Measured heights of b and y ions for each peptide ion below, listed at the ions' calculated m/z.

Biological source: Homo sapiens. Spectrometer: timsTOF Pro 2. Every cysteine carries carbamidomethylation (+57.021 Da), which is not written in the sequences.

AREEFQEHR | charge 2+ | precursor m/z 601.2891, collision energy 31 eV
228.146 95% <b2>; 312.178 100% <y2>; 357.188 61% <b3>; 441.220 16% <y3>
486.231 81% <b4>; 569.279 42% <y4>; 633.299 36% <b5>; 716.347 62% <y5>
761.358 41% <b6>; 845.390 16% <y6>; 890.400 38% <b7>; 974.433 80% <y7>
1027.459 64% <b8>

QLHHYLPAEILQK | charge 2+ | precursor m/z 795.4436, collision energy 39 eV
275.171 100% <y2>; 379.209 84% <b3>; 388.255 93% <y3>; 501.340 86% <y4>
516.268 43% <b4>; 679.331 45% <b5>; 792.415 84% <b6>; 798.472 95% <y7>
911.556 23% <y8>; 1074.619 71% <y9>; 1089.548 18% <b9>

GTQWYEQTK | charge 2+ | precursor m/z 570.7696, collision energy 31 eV
248.160 27% <y2>; 287.135 7% <b3>; 376.219 29% <y3>; 473.214 32% <b4>
505.262 49% <y4>; 668.325 100% <y5>; 765.320 16% <b6>; 854.404 33% <y6>
982.463 9% <y7>

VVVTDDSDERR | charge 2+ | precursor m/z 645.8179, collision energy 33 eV
298.213 82% <b3>; 331.220 55% <y2>; 460.263 100% <y3>; 514.287 14% <b5>
629.314 29% <b6>; 662.322 76% <y5>; 777.349 28% <y6>; 831.373 59% <b8>
993.423 55% <y8>; 1092.492 27% <y9>

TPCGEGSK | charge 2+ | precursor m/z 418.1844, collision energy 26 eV
234.145 18% <y2>; 291.166 20% <y3>; 359.138 3% <b3>; 416.160 7% <b4>
420.209 12% <y4>; 477.230 55% <y5>; 545.202 9% <b5>; 602.224 6% <b6>
637.261 100% <y6>; 689.256 3% <b7>; 734.314 38% <y7>

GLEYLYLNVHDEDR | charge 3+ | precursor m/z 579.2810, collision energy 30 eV
419.188 17% <y3>; 442.696 100% <y7++>; 499.239 72% <y8++>; 580.770 77% <y9++>
637.312 55% <y10++>; 671.274 45% <y5>; 718.844 73% <y11++>; 723.849 43% <b12++>
770.343 18% <y6>; 783.365 70% <y12++>; 884.386 57% <y7>; 997.470 35% <y8>

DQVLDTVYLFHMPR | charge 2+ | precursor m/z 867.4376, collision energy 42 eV
244.093 100% <b2>; 343.161 70% <b3>; 403.212 27% <y3>; 456.245 30% <b4>
540.271 37% <y4>; 571.272 7% <b5>; 672.320 30% <b6>; 687.340 34% <y5>
771.388 15% <b7>; 800.424 9% <y6>; 934.452 25% <b8>; 963.487 23% <y7>
1062.555 8% <y8>; 1163.603 8% <y9>; 1278.630 20% <y10>

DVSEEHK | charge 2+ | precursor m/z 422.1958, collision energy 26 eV
284.172 16% <y2>; 413.214 57% <y3>; 542.257 79% <y4>; 560.220 34% <b5>
629.289 100% <y5>; 728.357 72% <y6>

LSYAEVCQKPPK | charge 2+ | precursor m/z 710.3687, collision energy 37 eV
201.123 94% <b2>; 244.166 84% <y2>; 341.218 100% <y3>; 364.187 42% <b3>
435.224 44% <b4>; 469.313 88% <y4>; 564.266 82% <b5>; 597.372 42% <y5>
663.335 46% <b6>; 757.403 44% <y6>; 856.471 26% <y7>; 951.424 48% <b8>
985.514 46% <y8>; 1056.551 48% <y9>